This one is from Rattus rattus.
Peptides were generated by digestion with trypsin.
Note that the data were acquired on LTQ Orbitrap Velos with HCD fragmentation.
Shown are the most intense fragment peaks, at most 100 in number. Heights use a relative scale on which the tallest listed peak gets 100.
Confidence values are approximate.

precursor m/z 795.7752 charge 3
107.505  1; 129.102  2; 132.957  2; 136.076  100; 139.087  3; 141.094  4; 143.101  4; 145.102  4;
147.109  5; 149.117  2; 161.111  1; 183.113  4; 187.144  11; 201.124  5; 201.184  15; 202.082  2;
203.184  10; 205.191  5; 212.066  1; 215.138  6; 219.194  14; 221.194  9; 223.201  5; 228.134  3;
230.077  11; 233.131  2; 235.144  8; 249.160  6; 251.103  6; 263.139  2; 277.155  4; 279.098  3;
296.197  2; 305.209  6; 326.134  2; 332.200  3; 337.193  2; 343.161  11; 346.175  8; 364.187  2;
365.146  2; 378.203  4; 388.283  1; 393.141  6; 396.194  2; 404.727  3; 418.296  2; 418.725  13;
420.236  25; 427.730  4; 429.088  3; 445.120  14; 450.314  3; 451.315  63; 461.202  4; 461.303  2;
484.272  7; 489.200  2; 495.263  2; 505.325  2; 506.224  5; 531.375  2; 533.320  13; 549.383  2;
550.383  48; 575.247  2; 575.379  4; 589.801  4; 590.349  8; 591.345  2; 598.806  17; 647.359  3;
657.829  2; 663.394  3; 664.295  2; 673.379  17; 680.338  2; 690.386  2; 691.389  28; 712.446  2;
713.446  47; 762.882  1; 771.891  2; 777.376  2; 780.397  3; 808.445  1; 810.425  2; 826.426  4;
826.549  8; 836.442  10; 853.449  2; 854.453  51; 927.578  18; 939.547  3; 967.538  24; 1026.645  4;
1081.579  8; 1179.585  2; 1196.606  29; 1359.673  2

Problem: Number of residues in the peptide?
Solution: 15 residues long.

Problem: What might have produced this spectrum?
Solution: (itraq8)-DLGTYINDYVTLYVK(itraq8)
Certainty: confident

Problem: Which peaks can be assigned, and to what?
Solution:
136.08	imm(Y)
451.32	y1
854.45	b5
550.38	y2
713.45	y3
1196.61	b8
691.39	b4
420.24	b1
967.54	b6
927.58	y5
673.38	b4-H2O
533.32	b2
343.16	internal-IND
230.08	internal-ND
187.14	internal-TL-CO
836.44	b5-H2O
346.18	internal-YVT-H2O
590.35	b3
1081.58	b7
235.14	internal-YV-CO
251.10	internal-DY-CO
249.16	internal-YI-CO
305.21	cleaved tag
215.14	internal-TL
393.14	internal-NDY
506.22	internal-YIND
201.12	internal-VT
277.16	internal-YI
183.11	internal-VT-H2O
1026.65	y6
378.20	internal-TYI
279.10	internal-DY
228.13	internal-IN
939.55	a6
663.39	a4
364.19	internal-YVT
263.14	internal-YV
202.08	internal-ND-CO
1359.67	b9
591.35	b3 M+1
1179.59	b8-NH3
505.33	a2

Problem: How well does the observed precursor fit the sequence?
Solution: Against the calculated m/z of 795.7769, the error is -2.1 ppm.

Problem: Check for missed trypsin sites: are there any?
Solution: Count: 0.

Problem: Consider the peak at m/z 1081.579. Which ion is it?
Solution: The ion b7 accounts for m/z 1081.579: the first 7 residues (DLGTYIN), charge 1+.

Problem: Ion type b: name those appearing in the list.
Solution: b1, b2, b3, b4, b5, b6, b7, b8 and b9.